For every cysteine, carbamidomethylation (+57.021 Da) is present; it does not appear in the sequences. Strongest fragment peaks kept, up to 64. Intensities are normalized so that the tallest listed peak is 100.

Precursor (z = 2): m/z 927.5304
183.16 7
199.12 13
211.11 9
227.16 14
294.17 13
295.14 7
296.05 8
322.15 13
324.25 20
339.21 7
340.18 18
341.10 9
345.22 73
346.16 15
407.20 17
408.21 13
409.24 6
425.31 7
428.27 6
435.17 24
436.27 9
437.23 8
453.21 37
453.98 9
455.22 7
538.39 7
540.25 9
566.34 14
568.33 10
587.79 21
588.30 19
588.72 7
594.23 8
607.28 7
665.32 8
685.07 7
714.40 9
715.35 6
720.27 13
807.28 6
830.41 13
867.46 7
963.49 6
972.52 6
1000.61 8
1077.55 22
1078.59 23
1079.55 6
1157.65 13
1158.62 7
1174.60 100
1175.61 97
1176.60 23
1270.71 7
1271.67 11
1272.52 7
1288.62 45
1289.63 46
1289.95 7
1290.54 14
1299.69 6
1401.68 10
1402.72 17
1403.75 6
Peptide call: EPILINPPLFIFDGLR (prob. 99%)
Modifications: none
Monoisotopic mass: 1853.0451 Da
Matched intensity: 49%
Cleavages seen: 10 of 15
From protein: NmrA-like (Tery_3563, Q10YM7)
Precursor neutral mass: 1853.046 Da
Order taken from the database: E1-P2, P8-L9, F12-D13, G14-R16
Annotated peaks:
183.16 7 none
199.12 13 a2
211.11 9 none
227.16 14 b2
294.17 13 none
295.14 7 none
296.05 8 none
322.15 13 b3-18
324.25 20 none
339.21 7 none
340.18 18 b3
341.10 9 none
345.22 73 y3
346.16 15 none
407.20 17 none
408.21 13 none
409.24 6 none
425.31 7 a4
428.27 6 none
435.17 24 b4-18
436.27 9 b4-18 iso1
437.23 8 none
453.21 37 b4
453.98 9 none
455.22 7 none
538.39 7 a5
540.25 9 none
566.34 14 b5
568.33 10 none
587.79 21 y10^2
588.30 19 none
588.72 7 none
594.23 8 none
607.28 7 y5
665.32 8 none
685.07 7 none
714.40 9 none
715.35 6 none
720.27 13 y6
807.28 6 none
830.41 13 none
867.46 7 y7
963.49 6 y8-17
972.52 6 none
1000.61 8 none
1077.55 22 y9
1078.59 23 none
1079.55 6 none
1157.65 13 y10-17
1158.62 7 y10-17 iso1
1174.60 100 y10
1175.61 97 none
1176.60 23 none
1270.71 7 y11-18
1271.67 11 y11-17
1272.52 7 y11-17 iso1
1288.62 45 y11
1289.63 46 none
1289.95 7 none
1290.54 14 none
1299.69 6 none
1401.68 10 y12
1402.72 17 none
1403.75 6 none

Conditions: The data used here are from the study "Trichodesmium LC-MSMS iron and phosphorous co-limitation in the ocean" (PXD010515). organism=Trichodesmium erythraeum IMS101. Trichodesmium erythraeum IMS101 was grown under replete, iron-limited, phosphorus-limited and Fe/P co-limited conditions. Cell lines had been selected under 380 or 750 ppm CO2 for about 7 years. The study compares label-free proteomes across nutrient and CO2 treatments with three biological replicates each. Experimental condition: strain: IMS101. Proteolysis was carried out with trypsin. The mass spectrometer was Orbitrap Fusion. Fragments were measured at unit resolution, so match them within 0.5 m/z.